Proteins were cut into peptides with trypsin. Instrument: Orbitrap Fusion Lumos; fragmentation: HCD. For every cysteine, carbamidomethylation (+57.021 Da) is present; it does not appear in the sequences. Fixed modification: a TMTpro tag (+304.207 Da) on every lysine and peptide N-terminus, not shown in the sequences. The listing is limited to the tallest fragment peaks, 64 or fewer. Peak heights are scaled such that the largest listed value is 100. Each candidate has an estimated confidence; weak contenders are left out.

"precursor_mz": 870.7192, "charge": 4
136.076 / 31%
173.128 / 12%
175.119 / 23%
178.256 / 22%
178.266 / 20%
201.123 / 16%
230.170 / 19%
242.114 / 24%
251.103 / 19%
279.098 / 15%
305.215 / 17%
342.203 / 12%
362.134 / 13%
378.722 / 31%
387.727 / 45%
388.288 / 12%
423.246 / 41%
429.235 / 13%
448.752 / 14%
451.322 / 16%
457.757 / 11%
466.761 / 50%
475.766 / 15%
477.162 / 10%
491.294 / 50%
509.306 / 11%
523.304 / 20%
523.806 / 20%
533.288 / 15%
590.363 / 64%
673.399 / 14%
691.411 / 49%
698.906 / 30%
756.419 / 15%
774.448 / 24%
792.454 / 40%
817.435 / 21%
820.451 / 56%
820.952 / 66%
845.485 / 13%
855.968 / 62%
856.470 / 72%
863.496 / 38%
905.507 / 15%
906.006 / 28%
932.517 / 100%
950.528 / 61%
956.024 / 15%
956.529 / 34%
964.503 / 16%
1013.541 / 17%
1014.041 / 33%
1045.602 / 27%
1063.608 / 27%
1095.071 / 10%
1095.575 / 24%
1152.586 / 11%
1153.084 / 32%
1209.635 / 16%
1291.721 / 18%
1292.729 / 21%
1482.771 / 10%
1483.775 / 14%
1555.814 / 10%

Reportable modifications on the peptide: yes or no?
No, none to report.

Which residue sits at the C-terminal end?
Arginine [R].

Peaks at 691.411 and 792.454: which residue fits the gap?
Delta = 101.043; match: threonine (T) (residue mass 101.048).

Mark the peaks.
175.12,y1
533.29,y4
817.44,y7
964.50,y8
698.91,y9++
756.42,y10++
820.45,y12++
855.97,y13++
905.51,y14++
956.02,y15++
1013.54,y16++
1095.07,y17++
1152.59,y18++
491.29,b1
590.36,b2
691.41,b3
792.45,b4
863.50,b5
950.53,b6
1063.61,b7
1291.72,b9
673.40,b3-H2O
774.45,b4-H2O
845.49,b5-H2O
932.52,b6-H2O
1045.60,b7-H2O
173.13,int. VT-CO
201.12,int. VT
251.10,int. DY-CO
279.10,int. DY
342.20,int. LLD
429.24,int. SLLD
136.08,immonium Y
305.22,tag ion
820.95,y12++ M+1
856.47,y13++ M+1
906.01,y14++ M+1
1014.04,y16++ M+1
1095.58,y17++ M+1
1292.73,b9 M+1

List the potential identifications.
WVTTASLLDYDTVAGADKFGNICVVR
Estimated confidence: almost certain